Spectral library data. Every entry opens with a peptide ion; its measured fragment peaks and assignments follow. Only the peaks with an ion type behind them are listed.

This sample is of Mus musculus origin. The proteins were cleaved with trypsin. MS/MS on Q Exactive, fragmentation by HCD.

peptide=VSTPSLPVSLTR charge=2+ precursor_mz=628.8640
169.097[14.72%] b2-H2O
175.119[14.61%] y1
187.107[9.55%] b2
270.144[17.35%] b3-H2O
336.704[12.10%] y6++
476.284[10.08%] y4
485.288[10.41%] y9++
575.351[9.11%] y5
672.402[100.00%] y6
785.484[16.71%] y7
872.516[17.31%] y8
969.569[47.01%] y9
Confidence in the match: 0.99